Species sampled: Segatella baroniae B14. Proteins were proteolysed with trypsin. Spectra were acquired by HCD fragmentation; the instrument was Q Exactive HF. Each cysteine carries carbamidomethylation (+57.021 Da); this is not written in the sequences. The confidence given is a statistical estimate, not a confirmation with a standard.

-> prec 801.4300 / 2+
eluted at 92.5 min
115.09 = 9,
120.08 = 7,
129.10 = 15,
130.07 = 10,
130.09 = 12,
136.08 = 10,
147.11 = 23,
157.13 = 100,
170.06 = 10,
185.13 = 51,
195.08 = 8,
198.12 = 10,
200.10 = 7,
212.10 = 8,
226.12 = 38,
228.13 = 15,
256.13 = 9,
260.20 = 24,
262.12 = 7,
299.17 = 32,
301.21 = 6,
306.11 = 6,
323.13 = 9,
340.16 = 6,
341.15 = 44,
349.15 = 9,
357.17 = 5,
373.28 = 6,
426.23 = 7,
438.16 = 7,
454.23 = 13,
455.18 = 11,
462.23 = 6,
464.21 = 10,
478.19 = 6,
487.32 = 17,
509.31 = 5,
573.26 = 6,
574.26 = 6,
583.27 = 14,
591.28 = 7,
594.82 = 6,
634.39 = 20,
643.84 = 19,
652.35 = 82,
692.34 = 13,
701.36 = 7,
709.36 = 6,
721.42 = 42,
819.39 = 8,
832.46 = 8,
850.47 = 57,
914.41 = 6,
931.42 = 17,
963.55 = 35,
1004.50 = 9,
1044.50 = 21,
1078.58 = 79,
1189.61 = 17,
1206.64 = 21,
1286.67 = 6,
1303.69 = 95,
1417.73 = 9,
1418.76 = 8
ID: AINPQDIESFNILK
P(correct): 99%
Chemical formula: C72H116N18O23; Theoretical neutral mass: 1600.8461 Da; Precursor error: -0.4 ppm; Bond coverage: 12 of 13; Source protein: Outer membrane protein (PBR_0332, D8DXY3); Residues: 203-216; Protein's organism: Segatella baroniae; Observed mass: 1600.845 Da
Assigned peaks:
115.09 = 9 [?],
120.08 = 7 [imm F],
129.10 = 15 [y1-H2O],
130.07 = 10 [?],
130.09 = 12 [y1-NH3],
136.08 = 10 [?],
147.11 = 23 [y1],
157.13 = 100 [a2],
170.06 = 10 [?],
185.13 = 51 [b2],
195.08 = 8 [?],
198.12 = 10 [int. PQ-CO],
200.10 = 7 [?],
212.10 = 8 [int. NP],
226.12 = 38 [int. PQ],
228.13 = 15 [int. IN],
256.13 = 9 [?],
260.20 = 24 [y2],
262.12 = 7 [?],
299.17 = 32 [b3],
301.21 = 6 [?],
306.11 = 6 [?],
323.13 = 9 [?],
340.16 = 6 [?],
341.15 = 44 [int. PQD],
349.15 = 9 [int. SFN],
357.17 = 5 [int. QDI],
373.28 = 6 [y3],
426.23 = 7 [?],
438.16 = 7 [?],
454.23 = 13 [int. PQDI],
455.18 = 11 [?],
462.23 = 6 [int. SFNI],
464.21 = 10 [?],
478.19 = 6 [int. ESFN],
487.32 = 17 [y4],
509.31 = 5 [?],
573.26 = 6 [?],
574.26 = 6 [?],
583.27 = 14 [int. PQDIE],
591.28 = 7 [?],
594.82 = 6 [y10-H2O^2],
634.39 = 20 [y5],
643.84 = 19 [y11-NH3^2],
652.35 = 82 [y11^2],
692.34 = 13 [?],
701.36 = 7 [?],
709.36 = 6 [?],
721.42 = 42 [y6],
819.39 = 8 [?],
832.46 = 8 [y7-H2O],
850.47 = 57 [y7],
914.41 = 6 [?],
931.42 = 17 [?],
963.55 = 35 [y8],
1004.50 = 9 [?],
1044.50 = 21 [?],
1078.58 = 79 [y9],
1189.61 = 17 [y10-NH3],
1206.64 = 21 [y10],
1286.67 = 6 [y11-NH3],
1303.69 = 95 [y11],
1417.73 = 9 [y12],
1418.76 = 8 [?]